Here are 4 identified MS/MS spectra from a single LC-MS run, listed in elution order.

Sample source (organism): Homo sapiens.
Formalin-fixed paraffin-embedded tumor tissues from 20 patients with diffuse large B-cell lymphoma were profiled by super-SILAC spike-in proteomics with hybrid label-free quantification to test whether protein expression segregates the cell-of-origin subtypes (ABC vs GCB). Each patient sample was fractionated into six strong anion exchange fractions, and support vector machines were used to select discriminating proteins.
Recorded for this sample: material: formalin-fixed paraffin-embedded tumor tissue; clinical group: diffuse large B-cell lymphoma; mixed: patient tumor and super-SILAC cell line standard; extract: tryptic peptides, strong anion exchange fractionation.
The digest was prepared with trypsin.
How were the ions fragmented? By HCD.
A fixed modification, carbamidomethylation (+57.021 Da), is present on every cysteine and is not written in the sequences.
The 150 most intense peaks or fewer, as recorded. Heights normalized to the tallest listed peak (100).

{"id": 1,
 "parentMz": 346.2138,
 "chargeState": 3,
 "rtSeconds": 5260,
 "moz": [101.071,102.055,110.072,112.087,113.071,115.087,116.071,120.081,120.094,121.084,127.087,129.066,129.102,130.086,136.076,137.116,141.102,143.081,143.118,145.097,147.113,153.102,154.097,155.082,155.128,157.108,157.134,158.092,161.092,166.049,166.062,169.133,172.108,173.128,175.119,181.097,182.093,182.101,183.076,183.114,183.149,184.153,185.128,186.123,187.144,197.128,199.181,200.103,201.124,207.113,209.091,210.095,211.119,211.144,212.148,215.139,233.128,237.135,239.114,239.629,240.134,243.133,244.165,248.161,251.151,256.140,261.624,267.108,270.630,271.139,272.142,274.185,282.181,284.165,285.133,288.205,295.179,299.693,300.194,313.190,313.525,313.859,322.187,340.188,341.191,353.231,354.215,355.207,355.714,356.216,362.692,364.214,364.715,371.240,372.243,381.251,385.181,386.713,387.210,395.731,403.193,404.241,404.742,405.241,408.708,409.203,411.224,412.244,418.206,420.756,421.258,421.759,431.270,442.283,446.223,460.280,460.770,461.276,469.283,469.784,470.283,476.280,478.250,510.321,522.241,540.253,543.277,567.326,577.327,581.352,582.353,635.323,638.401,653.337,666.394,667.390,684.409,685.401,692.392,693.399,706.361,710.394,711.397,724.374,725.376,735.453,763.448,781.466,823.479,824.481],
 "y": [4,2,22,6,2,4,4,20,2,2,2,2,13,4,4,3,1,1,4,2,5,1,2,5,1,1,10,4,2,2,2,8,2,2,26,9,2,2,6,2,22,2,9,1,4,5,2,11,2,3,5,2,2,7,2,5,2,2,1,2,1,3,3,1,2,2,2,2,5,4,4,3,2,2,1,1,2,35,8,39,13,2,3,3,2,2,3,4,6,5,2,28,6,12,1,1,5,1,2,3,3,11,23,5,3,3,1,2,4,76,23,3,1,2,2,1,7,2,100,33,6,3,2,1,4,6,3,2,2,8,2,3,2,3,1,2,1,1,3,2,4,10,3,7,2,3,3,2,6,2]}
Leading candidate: VPLEARPVR, probability 0.99
Molecular formula: C46H81N15O12
Monoisotopic mass: 1035.6189 Da
Cleavages seen: 7 of 8
From protein: Phosphopantothenate--cysteine ligase (PPCS, Q9HAB8)
Labelled peaks:
175.119: y1
274.185: y2
371.240: y3
186.123: y3++
299.693: y5++
364.214: y6++
420.756: y7++
469.283: y8++
313.190: y8+++
197.128: b2
666.394: b6
763.448: b7
157.108: y1-H2O
158.092: y1-NH3
353.231: y3-H2O
354.215: y3-NH3
581.352: y5-NH3
710.394: y6-NH3
355.207: y6-H2O++
823.479: y7-NH3
412.244: y7-NH3++
460.280: y8-H2O++
460.770: y8-NH3++
169.133: a2
638.401: a6
735.453: a7
183.149: PL-CO internal
211.144: PL internal
215.139: LE-CO internal
243.133: LE internal
340.188: PLE internal
411.224: PLEA internal
567.326: PLEAR internal
102.055: E immonium
112.087: R-NH3 immonium
184.153: PL-CO internal M+1
212.148: PL internal M+1
300.194: y5++ M+1
313.525: y8+++ M+1
313.859: y8+++ M+2
364.715: y6++ M+1
372.243: y3 M+1
421.258: y7++ M+1
421.759: y7++ M+2
461.276: y8-NH3++ M+1
469.784: y8++ M+1
470.283: y8++ M+2
582.353: y5-NH3 M+1
711.397: y6-NH3 M+1
824.481: y7-NH3 M+1

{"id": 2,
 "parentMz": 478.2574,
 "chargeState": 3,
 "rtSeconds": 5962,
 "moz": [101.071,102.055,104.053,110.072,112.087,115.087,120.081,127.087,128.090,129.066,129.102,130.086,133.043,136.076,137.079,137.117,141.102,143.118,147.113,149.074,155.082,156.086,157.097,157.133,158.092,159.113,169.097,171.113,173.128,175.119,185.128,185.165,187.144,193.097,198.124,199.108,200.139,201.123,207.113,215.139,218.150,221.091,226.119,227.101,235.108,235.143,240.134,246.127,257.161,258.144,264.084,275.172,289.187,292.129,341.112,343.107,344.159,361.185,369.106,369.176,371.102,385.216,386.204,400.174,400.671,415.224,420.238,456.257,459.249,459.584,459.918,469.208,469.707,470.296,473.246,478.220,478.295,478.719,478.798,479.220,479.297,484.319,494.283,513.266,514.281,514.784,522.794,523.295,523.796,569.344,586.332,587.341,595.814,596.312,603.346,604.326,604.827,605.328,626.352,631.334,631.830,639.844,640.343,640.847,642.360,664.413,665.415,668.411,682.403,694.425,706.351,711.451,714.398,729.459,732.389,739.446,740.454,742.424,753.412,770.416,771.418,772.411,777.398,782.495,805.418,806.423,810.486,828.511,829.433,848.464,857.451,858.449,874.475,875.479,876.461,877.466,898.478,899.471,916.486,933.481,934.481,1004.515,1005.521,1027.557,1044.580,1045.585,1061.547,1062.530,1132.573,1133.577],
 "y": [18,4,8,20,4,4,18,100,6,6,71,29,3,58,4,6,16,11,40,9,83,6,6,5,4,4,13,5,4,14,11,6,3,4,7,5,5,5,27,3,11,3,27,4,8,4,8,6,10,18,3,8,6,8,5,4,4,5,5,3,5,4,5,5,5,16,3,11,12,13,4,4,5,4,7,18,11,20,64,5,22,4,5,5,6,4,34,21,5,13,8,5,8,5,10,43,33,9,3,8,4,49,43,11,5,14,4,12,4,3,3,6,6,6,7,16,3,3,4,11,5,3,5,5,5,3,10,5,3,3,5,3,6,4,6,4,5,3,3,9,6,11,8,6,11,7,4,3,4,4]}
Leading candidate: GPAYGLSREVQQK, probability 0.99
Molecular formula: C62H101N19O20
Monoisotopic mass: 1431.7470 Da
Cleavages seen: 8 of 12
From protein: Transgelin-2 (TAGLN2, P37802)
Labelled peaks:
147.113: y1
275.172: y2
874.475: y7
494.283: y8++
1044.580: y9
522.794: y9++
604.326: y10++
639.844: y11++
459.249: y12+++
155.082: b2
226.119: b3
129.102: y1-H2O
130.086: y1-NH3
257.161: y2-H2O
258.144: y2-NH3
386.204: y3-NH3
770.416: y6-NH3
385.216: y6-H2O++
857.451: y7-NH3
1027.557: y9-NH3
514.281: y9-NH3++
595.814: y10-NH3++
127.087: a2
198.124: a3
141.102: PA-CO internal
143.118: GL-CO internal
169.097: PA internal
171.113: GL internal
173.128: LS-CO internal
193.097: YG-CO internal
201.123: LS internal
207.113: AY-CO internal
221.091: YG internal
235.108: AY internal
292.129: AYG internal
101.071: Q immonium
102.055: E immonium
112.087: R-NH3 immonium
136.076: Y immonium
128.090: a2 M+1
137.079: Y immonium M+1
156.086: b2 M+1
459.584: y12+++ M+1
459.918: y12+++ M+2
514.784: y9-NH3++ M+1
523.295: y9++ M+1
523.796: y9++ M+2
596.312: y10-NH3++ M+1
604.827: y10++ M+1
605.328: y10++ M+2
640.343: y11++ M+1
640.847: y11++ M+2
771.418: y6-NH3 M+1
858.449: y7-NH3 M+1
875.479: y7 M+1
1045.585: y9 M+1

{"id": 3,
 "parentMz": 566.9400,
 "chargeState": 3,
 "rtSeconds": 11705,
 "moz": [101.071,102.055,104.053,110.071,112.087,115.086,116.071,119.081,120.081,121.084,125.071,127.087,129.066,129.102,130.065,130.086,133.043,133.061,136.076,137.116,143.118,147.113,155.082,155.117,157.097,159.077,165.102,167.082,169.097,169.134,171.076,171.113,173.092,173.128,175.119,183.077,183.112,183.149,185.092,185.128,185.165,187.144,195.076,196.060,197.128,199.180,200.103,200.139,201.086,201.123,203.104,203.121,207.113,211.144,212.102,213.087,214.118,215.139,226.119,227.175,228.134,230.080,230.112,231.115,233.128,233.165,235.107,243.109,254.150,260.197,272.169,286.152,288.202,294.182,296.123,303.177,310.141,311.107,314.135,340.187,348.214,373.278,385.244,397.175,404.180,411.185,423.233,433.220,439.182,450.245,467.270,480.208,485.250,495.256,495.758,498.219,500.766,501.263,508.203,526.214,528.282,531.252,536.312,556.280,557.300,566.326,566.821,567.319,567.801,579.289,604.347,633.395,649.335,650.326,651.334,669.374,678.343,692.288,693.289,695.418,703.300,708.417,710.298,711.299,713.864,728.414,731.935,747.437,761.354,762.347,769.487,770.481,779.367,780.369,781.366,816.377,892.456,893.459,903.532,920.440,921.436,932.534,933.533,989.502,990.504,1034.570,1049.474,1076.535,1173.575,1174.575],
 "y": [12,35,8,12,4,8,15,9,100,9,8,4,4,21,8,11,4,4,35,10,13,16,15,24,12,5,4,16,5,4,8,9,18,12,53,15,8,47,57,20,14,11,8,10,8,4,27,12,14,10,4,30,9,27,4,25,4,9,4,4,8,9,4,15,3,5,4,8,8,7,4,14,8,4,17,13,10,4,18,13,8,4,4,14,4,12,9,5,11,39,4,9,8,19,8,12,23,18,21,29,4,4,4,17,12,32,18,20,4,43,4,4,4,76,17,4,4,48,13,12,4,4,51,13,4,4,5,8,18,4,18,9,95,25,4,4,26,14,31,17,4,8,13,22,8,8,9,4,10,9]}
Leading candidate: DPPSEPSPLEAEFQR, probability 0.98
Molecular formula: C74H111N19O27
Monoisotopic mass: 1697.7897 Da
Cleavages seen: 13 of 14
From protein: Receptor-type tyrosine-protein phosphatase C (PTPRC, P08575)
Labelled peaks:
175.119: y1
303.177: y2
450.245: y3
579.289: y4
650.326: y5
779.367: y6
892.456: y7
989.502: y8
495.256: y8++
1076.535: y9
1173.575: y10
213.087: b2
310.141: b3
397.175: b4
526.214: b5
710.298: b7
920.440: b9
1049.474: b10
286.152: y2-NH3
433.220: y3-NH3
761.354: y6-H2O
762.347: y6-NH3
195.076: b2-H2O
508.203: b5-H2O
692.288: b7-H2O
185.092: a2
498.219: a5
173.092: EA-CO internal
183.077: EA-H2O internal
183.149: PL-CO internal
201.086: EA internal
211.144: PL internal
296.123: PSE-H2O internal
314.135: PSE internal
340.187: PLE internal
411.185: PPSE internal
101.071: Q immonium
102.055: E immonium
112.087: R-NH3 immonium
120.081: F immonium
121.084: F immonium M+1
495.758: y8++ M+1
651.334: y5 M+1
693.289: b7-H2O M+1
711.299: b7 M+1
780.369: y6 M+1
781.366: y6 M+2
893.459: y7 M+1
921.436: b9 M+1
990.504: y8 M+1
1174.575: y10 M+1

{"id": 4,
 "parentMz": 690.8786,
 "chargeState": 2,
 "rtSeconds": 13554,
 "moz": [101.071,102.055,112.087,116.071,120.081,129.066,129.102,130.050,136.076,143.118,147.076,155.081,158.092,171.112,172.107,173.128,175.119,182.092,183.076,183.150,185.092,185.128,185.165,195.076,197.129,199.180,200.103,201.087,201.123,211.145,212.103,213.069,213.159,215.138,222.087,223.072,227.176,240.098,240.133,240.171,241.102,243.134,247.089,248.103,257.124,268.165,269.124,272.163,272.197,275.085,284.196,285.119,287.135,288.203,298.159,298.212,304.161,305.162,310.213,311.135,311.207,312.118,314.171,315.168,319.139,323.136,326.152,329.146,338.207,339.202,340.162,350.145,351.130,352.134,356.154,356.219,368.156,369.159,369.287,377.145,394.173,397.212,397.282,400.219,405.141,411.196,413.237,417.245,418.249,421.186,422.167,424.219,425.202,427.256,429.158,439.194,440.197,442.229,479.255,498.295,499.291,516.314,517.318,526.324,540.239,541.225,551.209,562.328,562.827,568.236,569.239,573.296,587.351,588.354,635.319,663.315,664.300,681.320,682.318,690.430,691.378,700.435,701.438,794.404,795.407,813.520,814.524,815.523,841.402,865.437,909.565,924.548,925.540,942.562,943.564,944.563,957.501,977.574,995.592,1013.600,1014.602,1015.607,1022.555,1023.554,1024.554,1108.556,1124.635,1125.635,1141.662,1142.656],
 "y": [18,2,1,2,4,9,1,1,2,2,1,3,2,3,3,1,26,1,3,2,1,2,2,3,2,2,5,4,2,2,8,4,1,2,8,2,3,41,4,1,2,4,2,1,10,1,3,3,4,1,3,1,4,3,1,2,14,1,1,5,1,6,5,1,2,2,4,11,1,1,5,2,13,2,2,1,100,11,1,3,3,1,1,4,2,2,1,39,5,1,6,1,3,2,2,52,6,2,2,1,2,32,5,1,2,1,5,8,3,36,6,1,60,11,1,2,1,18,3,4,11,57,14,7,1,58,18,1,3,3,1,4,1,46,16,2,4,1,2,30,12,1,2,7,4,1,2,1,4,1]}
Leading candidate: [-17.0265]-QQQAELLAVIER, probability 0.99
Molecular formula: C60H101N17O20
Monoisotopic mass: 1379.7409 Da
Cleavages seen: 10 of 11
From protein: GTPase IMAP family member 5 (GIMAP5, Q96F15)
Labelled peaks:
175.119: y1
304.161: y2
417.245: y3
516.314: y4
587.351: y5
700.435: y6
813.520: y7
942.562: y8
1013.600: y9
1141.662: y10
240.098: b2
368.156: b3
439.194: b4
568.236: b5
681.320: b6
794.404: b7
865.437: b8
158.092: y1-NH3
287.135: y2-NH3
400.219: y3-NH3
499.291: y4-NH3
924.548: y8-H2O
995.592: y9-H2O
1124.635: y10-NH3
562.328: y10-H2O++
222.087: b2-H2O
223.072: b2-NH3
350.145: b3-H2O
351.130: b3-NH3
421.186: b4-H2O
422.167: b4-NH3
551.209: b5-NH3
663.315: b6-H2O
664.300: b6-NH3
212.103: a2
340.162: a3
411.196: a4
540.239: a5
143.118: AV-CO internal
171.112: AV internal
172.107: QA-CO internal
183.076: AE-H2O internal
185.128: LA internal
185.165: VI-CO internal
199.180: LL-CO internal
200.103: QA internal
201.087: AE internal
213.159: VI internal
215.138: EL-CO internal
227.176: LL internal
243.134: EL internal
257.124: QQ internal
284.196: LAV internal
298.212: LLA internal
311.135: QAE-H2O internal
314.171: AEL internal
329.146: QAE internal
338.207: ELL-H2O internal
356.219: ELL internal
397.282: LLAV internal
413.237: AVIE internal
427.256: AELL internal
442.229: QAEL internal
101.071: Q immonium
102.055: E immonium
112.087: R-NH3 immonium
241.102: b2 M+1
305.162: y2 M+1
352.134: b3-NH3 M+1
369.159: b3 M+1
418.249: y3 M+1
440.197: b4 M+1
517.318: y4 M+1
562.827: y10-H2O++ M+1
569.239: b5 M+1
588.354: y5 M+1
682.318: b6 M+1
701.438: y6 M+1
795.407: b7 M+1
814.524: y7 M+1
815.523: y7 M+2
943.564: y8 M+1
944.563: y8 M+2
1014.602: y9 M+1
1015.607: y9 M+2
1125.635: y10-NH3 M+1
1142.656: y10 M+1